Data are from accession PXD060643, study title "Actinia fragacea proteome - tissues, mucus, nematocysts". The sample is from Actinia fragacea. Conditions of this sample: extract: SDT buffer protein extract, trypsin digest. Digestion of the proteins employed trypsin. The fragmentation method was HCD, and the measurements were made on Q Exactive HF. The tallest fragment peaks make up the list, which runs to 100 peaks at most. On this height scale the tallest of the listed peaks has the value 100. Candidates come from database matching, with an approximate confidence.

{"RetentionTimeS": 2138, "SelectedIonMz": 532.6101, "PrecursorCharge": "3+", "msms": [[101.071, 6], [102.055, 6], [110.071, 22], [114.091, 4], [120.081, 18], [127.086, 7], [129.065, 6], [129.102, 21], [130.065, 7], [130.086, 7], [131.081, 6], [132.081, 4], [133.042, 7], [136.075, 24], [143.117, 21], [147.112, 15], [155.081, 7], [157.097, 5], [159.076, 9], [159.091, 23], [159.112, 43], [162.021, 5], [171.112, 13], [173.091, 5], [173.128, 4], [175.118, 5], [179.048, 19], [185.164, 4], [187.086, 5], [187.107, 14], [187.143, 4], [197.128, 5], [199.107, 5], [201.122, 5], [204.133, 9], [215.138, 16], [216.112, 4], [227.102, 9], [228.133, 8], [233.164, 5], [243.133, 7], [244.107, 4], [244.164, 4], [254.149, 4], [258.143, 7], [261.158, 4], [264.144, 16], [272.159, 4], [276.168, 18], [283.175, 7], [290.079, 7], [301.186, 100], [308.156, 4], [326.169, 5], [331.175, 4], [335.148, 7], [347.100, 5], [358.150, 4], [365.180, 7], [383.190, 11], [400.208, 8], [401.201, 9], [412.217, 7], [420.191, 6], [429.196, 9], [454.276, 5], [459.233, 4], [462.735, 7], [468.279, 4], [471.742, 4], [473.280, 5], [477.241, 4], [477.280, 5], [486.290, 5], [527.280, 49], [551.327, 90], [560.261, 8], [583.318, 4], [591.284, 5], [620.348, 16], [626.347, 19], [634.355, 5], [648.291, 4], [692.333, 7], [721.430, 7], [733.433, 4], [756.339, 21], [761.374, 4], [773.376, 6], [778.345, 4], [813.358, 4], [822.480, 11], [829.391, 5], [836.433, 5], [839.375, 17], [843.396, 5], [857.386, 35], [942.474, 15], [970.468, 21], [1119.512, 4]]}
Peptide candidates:
  GWRPGSDTIVPEPGK [very strong, 99%]
Theoretical neutral mass: 1594.8104 Da
Matched intensity: 41%
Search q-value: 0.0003
Protein match: thioredoxin-dependent peroxiredoxin (LOC116290923, A0A6P8HMN3)
Location: 221-235
Neutral mass: 1594.808 Da
Termini: one end was not made by the enzyme
Order not shown by the fragments: G1-W2, P4-D7, P11-E12
Fragment annotation: y1 147.112; y2 204.133; y3 301.186; y5 527.280; y5++ 264.144; y6 626.347; b2 244.107; b3 400.208; b7 756.339; b8 857.386; b8++ 429.196; b9 970.468; y1-H2O 129.102; y1-NH3 130.086; y2-NH3 187.107; y3-H2O 283.175; y4-H2O 412.217; b8-H2O 839.375; b8-H2O++ 420.191; a2 216.112; a8 829.391; a9 942.474; internal VPE-H2O 308.156; internal VPE 326.169; immonium E 102.055; immonium W 159.091